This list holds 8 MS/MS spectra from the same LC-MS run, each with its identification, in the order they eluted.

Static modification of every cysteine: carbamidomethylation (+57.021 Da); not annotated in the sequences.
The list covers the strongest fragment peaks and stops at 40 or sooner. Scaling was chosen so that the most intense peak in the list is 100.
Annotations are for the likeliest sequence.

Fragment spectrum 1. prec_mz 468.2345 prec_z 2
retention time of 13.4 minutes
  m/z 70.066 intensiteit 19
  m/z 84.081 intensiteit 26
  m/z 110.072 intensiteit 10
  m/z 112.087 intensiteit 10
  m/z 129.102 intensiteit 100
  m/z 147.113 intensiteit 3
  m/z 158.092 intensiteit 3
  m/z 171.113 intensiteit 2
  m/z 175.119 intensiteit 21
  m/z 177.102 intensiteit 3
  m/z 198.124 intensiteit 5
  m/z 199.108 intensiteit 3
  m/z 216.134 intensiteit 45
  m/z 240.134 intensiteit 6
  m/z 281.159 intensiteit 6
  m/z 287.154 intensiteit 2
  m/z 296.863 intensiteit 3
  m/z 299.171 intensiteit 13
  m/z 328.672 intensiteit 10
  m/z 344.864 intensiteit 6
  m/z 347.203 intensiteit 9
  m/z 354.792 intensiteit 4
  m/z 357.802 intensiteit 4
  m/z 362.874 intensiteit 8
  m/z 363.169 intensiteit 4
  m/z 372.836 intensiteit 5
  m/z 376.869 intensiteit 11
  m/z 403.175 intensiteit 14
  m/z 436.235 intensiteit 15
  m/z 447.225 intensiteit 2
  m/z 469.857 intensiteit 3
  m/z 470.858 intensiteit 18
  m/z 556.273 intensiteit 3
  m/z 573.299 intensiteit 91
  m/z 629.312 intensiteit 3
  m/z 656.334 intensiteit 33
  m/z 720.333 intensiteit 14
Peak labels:
70.066: imm P
84.081: imm K-17
112.087: imm R-17
158.092: y1-17
175.119: y1
198.124: b2-18
199.108: b2-17
216.134: b2
287.154: y5^2
299.171: b3-64
347.203: y3
363.169: b3
436.235: p-64^2
556.273: y5-17
573.299: y5
656.334: y6-64
720.333: y6
First choice: SKM[Oxidation]PETAR (confidence 95%)

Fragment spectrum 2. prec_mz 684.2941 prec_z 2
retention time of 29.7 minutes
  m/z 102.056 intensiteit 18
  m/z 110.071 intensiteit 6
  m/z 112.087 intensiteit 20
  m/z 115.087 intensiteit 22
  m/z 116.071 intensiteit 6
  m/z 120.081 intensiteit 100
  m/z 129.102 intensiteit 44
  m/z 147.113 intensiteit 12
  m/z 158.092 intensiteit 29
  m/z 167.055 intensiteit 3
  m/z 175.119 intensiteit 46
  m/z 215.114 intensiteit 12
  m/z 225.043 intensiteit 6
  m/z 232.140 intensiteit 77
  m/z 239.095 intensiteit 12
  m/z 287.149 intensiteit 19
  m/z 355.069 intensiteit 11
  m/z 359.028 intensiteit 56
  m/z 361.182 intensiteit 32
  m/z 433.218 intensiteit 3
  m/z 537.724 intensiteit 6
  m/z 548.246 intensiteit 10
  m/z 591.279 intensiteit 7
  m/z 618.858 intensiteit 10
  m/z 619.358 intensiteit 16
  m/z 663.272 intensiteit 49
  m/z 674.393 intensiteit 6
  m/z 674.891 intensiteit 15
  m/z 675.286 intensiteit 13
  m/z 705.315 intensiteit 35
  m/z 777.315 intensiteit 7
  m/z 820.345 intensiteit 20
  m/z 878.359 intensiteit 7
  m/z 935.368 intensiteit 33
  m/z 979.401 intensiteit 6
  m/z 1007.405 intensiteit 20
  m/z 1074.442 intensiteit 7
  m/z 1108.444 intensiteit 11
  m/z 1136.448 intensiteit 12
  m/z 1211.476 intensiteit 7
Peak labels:
102.056: a1
112.087: imm R-17
120.081: imm F
158.092: y1-17
175.119: y1
215.114: y2-17
232.140: y2
361.182: y3
433.218: b3
537.724: y9-17^2
548.246: b4
663.272: b5
675.286: p-18^2
705.315: y6
777.315: b6
820.345: y7
878.359: b7
935.368: y8
1007.405: b8
1074.442: y9-17
1136.448: b9
First choice: [Acetyl]-SFRDDNTEEGR (confidence 99%)

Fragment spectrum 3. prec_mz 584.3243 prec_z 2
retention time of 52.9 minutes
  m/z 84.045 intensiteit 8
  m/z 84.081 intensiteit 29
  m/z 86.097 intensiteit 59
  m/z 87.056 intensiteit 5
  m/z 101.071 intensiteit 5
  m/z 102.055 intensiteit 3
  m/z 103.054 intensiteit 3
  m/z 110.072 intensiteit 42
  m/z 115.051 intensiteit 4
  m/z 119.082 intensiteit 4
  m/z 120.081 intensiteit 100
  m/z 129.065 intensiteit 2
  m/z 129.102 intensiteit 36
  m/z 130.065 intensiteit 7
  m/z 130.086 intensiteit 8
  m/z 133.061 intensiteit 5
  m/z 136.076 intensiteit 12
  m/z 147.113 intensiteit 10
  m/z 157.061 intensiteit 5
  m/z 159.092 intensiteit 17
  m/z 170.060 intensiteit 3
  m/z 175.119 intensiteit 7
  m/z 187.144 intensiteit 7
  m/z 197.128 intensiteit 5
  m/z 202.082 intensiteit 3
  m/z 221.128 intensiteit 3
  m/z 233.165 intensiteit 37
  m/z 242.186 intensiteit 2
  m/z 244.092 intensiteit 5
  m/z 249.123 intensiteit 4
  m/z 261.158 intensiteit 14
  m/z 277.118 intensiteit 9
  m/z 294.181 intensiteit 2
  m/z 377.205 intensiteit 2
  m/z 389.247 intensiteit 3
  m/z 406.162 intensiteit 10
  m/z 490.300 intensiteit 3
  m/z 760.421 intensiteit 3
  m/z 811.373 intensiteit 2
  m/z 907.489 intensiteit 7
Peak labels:
84.045: imm E-18
84.081: imm K-17
86.097: imm L/I
87.056: imm N
102.055: imm E
120.081: imm F
129.102: y1-18
130.086: y1-17
147.113: y1
233.165: a2
242.186: int. LK
249.123: int. FE-28
261.158: b2
277.118: int. FE
389.247: y3
406.162: int. FEE
760.421: y6
907.489: b7
First choice: FIFEELKNK (confidence 98%)

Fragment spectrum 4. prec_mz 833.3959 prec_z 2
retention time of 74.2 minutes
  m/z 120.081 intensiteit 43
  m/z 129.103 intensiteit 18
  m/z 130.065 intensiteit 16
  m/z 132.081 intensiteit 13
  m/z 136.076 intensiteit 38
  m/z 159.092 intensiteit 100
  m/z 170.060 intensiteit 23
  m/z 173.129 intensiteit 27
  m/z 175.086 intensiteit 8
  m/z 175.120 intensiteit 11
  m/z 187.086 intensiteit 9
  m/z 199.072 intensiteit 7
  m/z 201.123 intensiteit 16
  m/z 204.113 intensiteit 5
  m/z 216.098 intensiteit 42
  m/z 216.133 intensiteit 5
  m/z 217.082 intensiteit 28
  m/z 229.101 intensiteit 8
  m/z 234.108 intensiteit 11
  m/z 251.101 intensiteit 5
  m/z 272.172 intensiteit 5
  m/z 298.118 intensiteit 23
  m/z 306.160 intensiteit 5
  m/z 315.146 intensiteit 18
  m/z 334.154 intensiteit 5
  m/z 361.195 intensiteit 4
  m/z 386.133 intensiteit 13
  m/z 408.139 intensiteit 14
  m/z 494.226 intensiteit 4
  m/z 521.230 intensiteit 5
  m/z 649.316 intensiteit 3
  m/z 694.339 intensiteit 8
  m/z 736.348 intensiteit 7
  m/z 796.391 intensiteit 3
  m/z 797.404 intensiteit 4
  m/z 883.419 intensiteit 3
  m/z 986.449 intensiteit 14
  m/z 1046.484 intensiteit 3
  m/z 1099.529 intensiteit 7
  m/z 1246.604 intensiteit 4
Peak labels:
120.081: imm F
136.076: imm Y
159.092: imm W
173.129: a2
201.123: b2
216.098: y2-18
216.133: int. SK
217.082: y2-17
234.108: y2
251.101: int. YS
306.160: int. FW-28
315.146: int. WQ
334.154: int. FW
408.139: int. DYE
494.226: int. YSKD
694.339: b6
986.449: b8
1099.529: b9
1246.604: b10
First choice: SLYSKDYELFWQS (confidence 99%)

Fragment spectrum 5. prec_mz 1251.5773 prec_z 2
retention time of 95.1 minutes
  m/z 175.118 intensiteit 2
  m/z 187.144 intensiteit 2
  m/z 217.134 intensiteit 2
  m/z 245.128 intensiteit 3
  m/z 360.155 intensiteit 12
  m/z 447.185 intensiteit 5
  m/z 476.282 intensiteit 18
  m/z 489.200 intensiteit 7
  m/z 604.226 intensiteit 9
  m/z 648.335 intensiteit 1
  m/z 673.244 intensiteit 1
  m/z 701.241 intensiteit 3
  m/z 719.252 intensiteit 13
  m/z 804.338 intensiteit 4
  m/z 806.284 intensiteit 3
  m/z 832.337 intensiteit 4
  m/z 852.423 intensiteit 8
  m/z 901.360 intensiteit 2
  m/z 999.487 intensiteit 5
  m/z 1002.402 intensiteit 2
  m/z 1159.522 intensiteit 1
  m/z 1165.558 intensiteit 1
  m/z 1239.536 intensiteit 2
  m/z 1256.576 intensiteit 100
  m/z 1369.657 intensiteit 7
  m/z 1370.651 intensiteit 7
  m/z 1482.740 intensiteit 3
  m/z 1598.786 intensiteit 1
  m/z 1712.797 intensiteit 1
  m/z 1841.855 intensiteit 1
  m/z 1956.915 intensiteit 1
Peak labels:
175.118: y1
187.144: a2
217.134: int. PF-28
245.128: int. PF
360.155: int. PFD
447.185: int. SPFD
476.282: y4
489.200: int. PFDE
604.226: int. PFDED
648.335: y6
719.252: int. PFDEDD
852.423: y8
999.487: y9
1002.402: b9-18
1159.522: y10
1239.536: y11-17
1256.576: y11
1369.657: y12
1370.651: y12 isotope
1482.740: y13
1712.797: y15
1841.855: y16
First choice: TLSPFDEDDLIPCFGFGDVTTR (confidence 99%)

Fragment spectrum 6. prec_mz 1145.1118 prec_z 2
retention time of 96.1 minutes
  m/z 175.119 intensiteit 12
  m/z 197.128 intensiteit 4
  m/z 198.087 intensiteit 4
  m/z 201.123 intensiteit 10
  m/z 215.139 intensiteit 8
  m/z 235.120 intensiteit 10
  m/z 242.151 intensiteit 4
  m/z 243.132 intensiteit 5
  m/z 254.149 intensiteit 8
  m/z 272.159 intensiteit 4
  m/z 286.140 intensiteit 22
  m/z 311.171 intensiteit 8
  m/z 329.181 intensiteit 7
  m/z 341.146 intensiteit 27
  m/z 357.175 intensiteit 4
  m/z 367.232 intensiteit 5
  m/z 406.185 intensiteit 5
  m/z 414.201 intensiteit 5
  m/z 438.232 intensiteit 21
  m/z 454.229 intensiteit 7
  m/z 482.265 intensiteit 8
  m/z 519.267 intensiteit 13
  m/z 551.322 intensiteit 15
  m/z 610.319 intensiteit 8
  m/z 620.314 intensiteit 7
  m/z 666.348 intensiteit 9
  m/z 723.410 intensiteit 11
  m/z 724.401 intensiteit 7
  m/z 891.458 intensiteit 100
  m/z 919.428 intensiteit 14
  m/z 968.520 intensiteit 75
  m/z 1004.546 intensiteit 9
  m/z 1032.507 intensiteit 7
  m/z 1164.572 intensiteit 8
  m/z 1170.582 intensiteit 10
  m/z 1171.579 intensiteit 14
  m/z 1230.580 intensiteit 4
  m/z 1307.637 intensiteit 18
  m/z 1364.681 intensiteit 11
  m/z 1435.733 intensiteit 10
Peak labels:
197.128: int. LT-18
201.123: y2-17
215.139: int. LT
242.151: int. IAG
254.149: int. GLT-18
272.159: int. GLT
286.140: b3
341.146: int. PQD
357.175: int. QDI
414.201: int. QDIG
438.232: y4
454.229: int. IPQD
551.322: y5
666.348: y6
723.410: b8-18
891.458: y8
1004.546: y9
1164.572: y10
1364.681: y12
1435.733: y13
First choice: GDLIAGLTIASLCIPQDIGYAK (confidence 90%)

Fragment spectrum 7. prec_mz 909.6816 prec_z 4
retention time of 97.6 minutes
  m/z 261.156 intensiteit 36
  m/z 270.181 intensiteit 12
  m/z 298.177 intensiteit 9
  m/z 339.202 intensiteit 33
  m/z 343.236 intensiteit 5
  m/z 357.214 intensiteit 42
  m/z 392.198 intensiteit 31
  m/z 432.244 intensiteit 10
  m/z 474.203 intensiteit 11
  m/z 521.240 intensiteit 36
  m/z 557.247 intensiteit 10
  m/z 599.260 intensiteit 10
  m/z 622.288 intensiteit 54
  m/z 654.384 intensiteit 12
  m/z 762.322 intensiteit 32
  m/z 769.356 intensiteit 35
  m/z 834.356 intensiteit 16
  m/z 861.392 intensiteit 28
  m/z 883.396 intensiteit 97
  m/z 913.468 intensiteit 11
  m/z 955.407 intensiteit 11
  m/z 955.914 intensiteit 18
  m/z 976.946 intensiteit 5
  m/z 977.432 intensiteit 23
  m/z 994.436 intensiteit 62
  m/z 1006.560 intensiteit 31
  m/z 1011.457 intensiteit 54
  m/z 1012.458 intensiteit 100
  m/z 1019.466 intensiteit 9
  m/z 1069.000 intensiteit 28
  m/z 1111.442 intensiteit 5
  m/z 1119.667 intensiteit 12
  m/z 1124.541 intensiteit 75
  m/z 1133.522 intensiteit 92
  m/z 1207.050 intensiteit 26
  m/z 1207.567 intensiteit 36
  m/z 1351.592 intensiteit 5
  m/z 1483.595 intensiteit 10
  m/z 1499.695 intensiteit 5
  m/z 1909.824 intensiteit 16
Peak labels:
261.156: y2
298.177: int. LPS
339.202: b3-18
357.214: b3
392.198: y3
521.240: y4
622.288: y5
654.384: b6
769.356: y6
883.396: y7
913.468: b9
976.946: b19^2
994.436: y8-17
1011.457: y8
1012.458: b20^2
1069.000: b21^2
1124.541: y9
1133.522: b22^2
1207.050: b23^2
1499.695: b15
First choice: DKLPSIGSDLEGDGDAHMNALEFVLQNFTEMNK (confidence 99%)

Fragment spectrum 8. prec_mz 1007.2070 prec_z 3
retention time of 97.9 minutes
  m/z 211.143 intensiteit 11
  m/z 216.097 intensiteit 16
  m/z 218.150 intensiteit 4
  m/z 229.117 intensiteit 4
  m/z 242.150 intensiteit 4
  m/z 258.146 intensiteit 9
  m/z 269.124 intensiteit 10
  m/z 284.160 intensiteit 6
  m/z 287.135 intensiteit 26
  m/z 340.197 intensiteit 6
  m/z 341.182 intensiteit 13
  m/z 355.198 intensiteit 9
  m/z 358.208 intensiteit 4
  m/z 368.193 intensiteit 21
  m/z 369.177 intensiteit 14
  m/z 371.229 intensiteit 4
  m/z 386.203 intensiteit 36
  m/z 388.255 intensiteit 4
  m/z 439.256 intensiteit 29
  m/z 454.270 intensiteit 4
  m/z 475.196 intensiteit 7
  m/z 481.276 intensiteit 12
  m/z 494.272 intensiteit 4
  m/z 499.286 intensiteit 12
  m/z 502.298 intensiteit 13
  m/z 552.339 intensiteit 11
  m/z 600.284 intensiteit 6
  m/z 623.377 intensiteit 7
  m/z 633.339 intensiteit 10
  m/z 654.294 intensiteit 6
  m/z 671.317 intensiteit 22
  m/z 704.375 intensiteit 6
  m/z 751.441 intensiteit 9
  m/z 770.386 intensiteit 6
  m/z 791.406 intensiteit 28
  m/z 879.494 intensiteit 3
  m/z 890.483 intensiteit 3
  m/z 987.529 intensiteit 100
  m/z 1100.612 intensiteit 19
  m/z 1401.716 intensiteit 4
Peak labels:
211.143: int. IP
216.097: b2
218.150: y2
229.117: int. LD
242.150: int. AVA
258.146: int. SAV
269.124: b3-18
284.160: int. PVS
287.135: b3
355.198: int. PVSA
358.208: a4
368.193: b4-18
369.177: b4-17
371.229: y4-17
386.203: b4
388.255: y4
439.256: int. PLLD
481.276: b5-18
494.272: y10^2
499.286: b5
502.298: y5
552.339: int. PLLDL
600.284: int. PVSAMN
623.377: int. PLLDLA
633.339: y6
704.375: y7
791.406: y8
890.483: y9
987.529: y10
1100.612: y11
First choice: QSAVIPLLDLAQQQNGGWLPVSAMNAVAK (confidence 90%)

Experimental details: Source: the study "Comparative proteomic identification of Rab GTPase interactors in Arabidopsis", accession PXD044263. The sample under study is from Arabidopsis thaliana. Sample details: strain: Col-0; material: roots; treatment: naphthyl acetic acid; dose: 5 µM; time: 3 days after treatment (17 days growth); medium: 0.3x Murashige and Skoog, 1% sucrose, liquid; extract: anti-GFP co-immunoprecipitation of crosslinked microsomes. The digest was prepared with trypsin. The experiment used Q Exactive as its mass spectrometer.